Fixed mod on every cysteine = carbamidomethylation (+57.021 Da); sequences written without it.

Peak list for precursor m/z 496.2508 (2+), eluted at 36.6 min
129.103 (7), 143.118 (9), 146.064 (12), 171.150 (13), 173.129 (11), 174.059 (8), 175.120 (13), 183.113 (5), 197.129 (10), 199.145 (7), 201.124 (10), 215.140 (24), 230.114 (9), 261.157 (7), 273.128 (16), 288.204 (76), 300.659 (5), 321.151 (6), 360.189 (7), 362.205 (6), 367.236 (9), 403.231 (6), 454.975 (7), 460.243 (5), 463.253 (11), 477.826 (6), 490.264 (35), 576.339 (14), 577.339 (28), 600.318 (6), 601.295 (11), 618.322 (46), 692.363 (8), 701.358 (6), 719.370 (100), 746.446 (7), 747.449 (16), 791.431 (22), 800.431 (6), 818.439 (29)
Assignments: 175.120 -> y1, 288.204 -> y2, 403.231 -> y3, 490.264 -> y4, 618.322 -> y5, 719.370 -> y6, 360.189 -> y6++, 818.439 -> y7, 174.059 -> b1, 273.128 -> b2, 600.318 -> y5-H2O, 601.295 -> y5-NH3, 300.659 -> y5-H2O++, 701.358 -> y6-H2O, 800.431 -> y7-H2O, 146.064 -> a1, 173.129 -> internal VT-CO, 183.113 -> internal VT-H2O, 201.124 -> internal VT, 230.114 -> internal TQ
Proposed peptide: [Acetyl]-MVTQSDLR
Certainty: 0.99
Also possible: n/a
Modifications: acetylation on the N-terminus; Formula: C40H70N12O15S; Mass error: +6.7 ppm; Backbone bonds with an ion: 7 of 7; From protein: NHS-like protein 2 (NHSL2, Q5HYW2); Location: 822-829; Organism: Homo sapiens; Order taken from the database: none
Probable co-eluting peptide: EIGILTTNK, 2+, precursor 494.79. Ions: 261.157 -> y2, 362.205 -> y3, 463.253 -> y4, 576.339 -> y5, 746.446 -> y7

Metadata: The sample was taken from Homo sapiens. Fragmented using HCD.